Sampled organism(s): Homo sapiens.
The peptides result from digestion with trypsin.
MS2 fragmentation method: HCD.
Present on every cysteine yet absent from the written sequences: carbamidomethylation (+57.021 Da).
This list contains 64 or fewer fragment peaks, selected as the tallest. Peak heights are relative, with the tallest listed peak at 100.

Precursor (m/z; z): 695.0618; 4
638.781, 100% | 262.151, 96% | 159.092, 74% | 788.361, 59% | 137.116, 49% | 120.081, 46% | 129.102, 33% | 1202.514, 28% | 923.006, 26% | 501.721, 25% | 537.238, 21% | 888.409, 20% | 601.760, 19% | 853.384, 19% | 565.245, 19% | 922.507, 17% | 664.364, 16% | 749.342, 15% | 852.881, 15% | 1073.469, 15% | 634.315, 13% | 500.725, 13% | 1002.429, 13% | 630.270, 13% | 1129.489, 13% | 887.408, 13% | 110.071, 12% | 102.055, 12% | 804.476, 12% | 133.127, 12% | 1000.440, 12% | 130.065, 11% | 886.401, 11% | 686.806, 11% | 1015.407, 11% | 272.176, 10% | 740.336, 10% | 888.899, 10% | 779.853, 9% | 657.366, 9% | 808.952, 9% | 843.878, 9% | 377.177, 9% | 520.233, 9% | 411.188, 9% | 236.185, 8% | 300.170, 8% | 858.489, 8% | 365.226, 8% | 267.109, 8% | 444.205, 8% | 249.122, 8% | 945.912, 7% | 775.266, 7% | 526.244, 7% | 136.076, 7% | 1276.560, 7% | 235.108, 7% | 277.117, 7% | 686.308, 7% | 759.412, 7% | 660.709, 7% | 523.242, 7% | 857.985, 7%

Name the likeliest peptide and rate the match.
VKHEMDFDAEWLFENHDEKDSR
Confidence in the match: confident

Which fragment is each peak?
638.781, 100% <y10++> | 262.151, 96% <y2> | 159.092, 74% <imm(W)> | 788.361, 59% <y12++> | 137.116, 49% <none> | 120.081, 46% <imm(F)> | 129.102, 33% <none> | 1202.514, 28% <b10> | 923.006, 26% <none> | 501.721, 25% <b8++> | 537.238, 21% <b9++> | 888.409, 20% <y14++> | 601.760, 19% <b10++> | 853.384, 19% <y13++ iso1> | 565.245, 19% <y9++> | 922.507, 17% <none> | 664.364, 16% <none> | 749.342, 15% <y6> | 852.881, 15% <y13++> | 1073.469, 15% <b9> | 634.315, 13% <y5> | 500.725, 13% <y8++> | 1002.429, 13% <b8> | 630.270, 13% <y10-NH3++> | 1129.489, 13% <y9> | 887.408, 13% <b7> | 110.071, 12% <imm(H)> | 102.055, 12% <imm(E)> | 804.476, 12% <none> | 133.127, 12% <none> | 1000.440, 12% <y8> | 130.065, 11% <none> | 886.401, 11% <y7> | 686.806, 11% <y11-NH3++> | 1015.407, 11% <none> | 272.176, 10% <internal WL-CO> | 740.336, 10% <b6> | 888.899, 10% <none> | 779.853, 9% <y12-NH3++> | 657.366, 9% <none> | 808.952, 9% <none> | 843.878, 9% <y13-H2O++> | 377.177, 9% <y3> | 520.233, 9% <none> | 411.188, 9% <none> | 236.185, 8% <none> | 300.170, 8% <internal WL> | 858.489, 8% <none> | 365.226, 8% <b3> | 267.109, 8% <internal HE> | 444.205, 8% <b7++> | 249.122, 8% <internal FE-CO> | 945.912, 7% <y15++> | 775.266, 7% <none> | 526.244, 7% <internal KHEM> | 136.076, 7% <none> | 1276.560, 7% <y10> | 235.108, 7% <none> | 277.117, 7% <internal FE> | 686.308, 7% <y11-H2O++> | 759.412, 7% <none> | 660.709, 7% <none> | 523.242, 7% <none> | 857.985, 7% <none>